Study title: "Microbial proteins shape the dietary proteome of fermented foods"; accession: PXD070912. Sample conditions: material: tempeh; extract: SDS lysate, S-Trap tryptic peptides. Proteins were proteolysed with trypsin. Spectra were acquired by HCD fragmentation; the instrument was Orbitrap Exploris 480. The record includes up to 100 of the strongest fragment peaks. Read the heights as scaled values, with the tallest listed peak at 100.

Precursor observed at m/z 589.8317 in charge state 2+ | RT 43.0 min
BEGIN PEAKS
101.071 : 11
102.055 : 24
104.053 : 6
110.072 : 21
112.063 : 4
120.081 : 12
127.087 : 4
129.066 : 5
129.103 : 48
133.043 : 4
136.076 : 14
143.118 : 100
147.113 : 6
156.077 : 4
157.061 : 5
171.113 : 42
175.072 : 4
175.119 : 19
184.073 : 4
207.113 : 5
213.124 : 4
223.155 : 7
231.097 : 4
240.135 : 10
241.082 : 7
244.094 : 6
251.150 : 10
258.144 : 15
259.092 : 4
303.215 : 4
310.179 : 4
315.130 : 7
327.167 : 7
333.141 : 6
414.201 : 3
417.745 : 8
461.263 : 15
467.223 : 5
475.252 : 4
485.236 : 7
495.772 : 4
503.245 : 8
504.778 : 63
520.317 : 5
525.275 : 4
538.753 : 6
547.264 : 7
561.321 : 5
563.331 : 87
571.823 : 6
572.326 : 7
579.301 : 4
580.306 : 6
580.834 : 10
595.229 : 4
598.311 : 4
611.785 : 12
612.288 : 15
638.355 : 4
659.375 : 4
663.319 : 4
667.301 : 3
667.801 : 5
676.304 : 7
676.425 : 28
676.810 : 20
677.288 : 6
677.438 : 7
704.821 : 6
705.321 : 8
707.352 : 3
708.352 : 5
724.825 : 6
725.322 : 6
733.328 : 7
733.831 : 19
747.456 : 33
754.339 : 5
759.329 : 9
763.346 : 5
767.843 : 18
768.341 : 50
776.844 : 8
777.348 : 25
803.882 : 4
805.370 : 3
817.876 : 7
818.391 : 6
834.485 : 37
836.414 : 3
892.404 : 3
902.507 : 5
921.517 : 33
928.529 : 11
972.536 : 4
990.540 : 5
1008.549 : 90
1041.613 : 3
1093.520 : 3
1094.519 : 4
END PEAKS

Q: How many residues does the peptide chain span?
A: Peptide length = 11 residues.

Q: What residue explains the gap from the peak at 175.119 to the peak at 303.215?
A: Measured gap 128.096 versus residue mass 128.095: a match to lysine (K).

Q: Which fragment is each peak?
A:
imm. Y	136.076
a(2)	143.118
SS-H2O internal	157.061
b(2)	171.113
SS internal	175.072
y(1)	175.119
b(3)-H2O	240.135
b(3)	258.144
y(2)	303.215
b(4)-H2O	327.167
SSSA internal	333.141
b(5)-H2O	414.201
y(7)++	417.745
y(8)++	461.263
a(6)	475.252
b(6)-H2O	485.236
y(9)-H2O++	495.772
b(6)	503.245
y(9)++	504.778
y(10)++	561.321
y(4)	563.331
y(6)	747.456
y(7)	834.485
y(8)	921.517
y(9)-H2O	990.540
y(9)	1008.549

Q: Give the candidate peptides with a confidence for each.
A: GISSSALPYKR
How sure: firm
Next best: nothing close

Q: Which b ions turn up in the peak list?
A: b2, b3 and b6.

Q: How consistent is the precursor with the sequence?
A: Computed m/z 589.8300, giving +2.8 ppm error.

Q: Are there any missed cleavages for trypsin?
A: Uncut after K10; total 1.

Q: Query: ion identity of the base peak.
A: m/z 143.118 represents a(2), namely the first 2 residues (GI), charge 1+, minus CO.